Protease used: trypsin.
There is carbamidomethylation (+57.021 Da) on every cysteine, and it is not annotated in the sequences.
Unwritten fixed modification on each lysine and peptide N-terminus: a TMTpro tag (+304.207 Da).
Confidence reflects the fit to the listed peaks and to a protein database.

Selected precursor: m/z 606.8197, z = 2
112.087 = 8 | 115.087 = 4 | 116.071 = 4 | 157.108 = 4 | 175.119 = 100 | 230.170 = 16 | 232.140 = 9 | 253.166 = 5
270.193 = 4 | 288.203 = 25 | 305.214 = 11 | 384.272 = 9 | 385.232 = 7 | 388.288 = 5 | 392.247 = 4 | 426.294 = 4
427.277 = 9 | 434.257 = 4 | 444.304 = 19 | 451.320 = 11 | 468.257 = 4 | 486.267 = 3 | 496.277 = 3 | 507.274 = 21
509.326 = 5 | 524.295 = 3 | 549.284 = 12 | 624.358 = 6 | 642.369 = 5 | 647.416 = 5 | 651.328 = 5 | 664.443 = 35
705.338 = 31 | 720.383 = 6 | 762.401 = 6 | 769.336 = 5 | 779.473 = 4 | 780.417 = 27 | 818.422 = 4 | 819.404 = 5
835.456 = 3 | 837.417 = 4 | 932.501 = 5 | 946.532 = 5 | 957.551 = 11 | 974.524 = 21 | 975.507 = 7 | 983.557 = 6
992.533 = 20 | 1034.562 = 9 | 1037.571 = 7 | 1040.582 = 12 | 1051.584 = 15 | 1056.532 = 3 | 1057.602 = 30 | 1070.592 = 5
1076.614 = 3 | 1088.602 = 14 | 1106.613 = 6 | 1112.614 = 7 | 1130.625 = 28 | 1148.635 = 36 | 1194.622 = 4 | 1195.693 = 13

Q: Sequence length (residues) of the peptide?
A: The peptide is 7 residues long.

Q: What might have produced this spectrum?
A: {"SDM[+15.9949]DLRR": "95%"}

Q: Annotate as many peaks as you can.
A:
mz,ion
175.119,y1
444.304,y3
392.247,b1
507.274,b2
769.336,b4
157.108,y1-H2O
426.294,y3-H2O
427.277,y3-NH3
642.369,y5-CH4SO
705.338,b4-CH4SO
818.422,b5-CH4SO
974.524,b6-CH4SO
112.087,immonium R-NH3
305.214,whole tag

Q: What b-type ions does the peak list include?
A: b1, b2 and b4.

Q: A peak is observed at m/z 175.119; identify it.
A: m/z 175.119 corresponds to y1, i.e. the last residue (R), charge 1+.

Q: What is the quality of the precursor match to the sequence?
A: m/z (calc) = 606.8199; error = -0.4 ppm.

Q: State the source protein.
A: Beta-centractin (ACTR1B, P42025), residues 286 to 292; number of other genes with the same peptide: 1.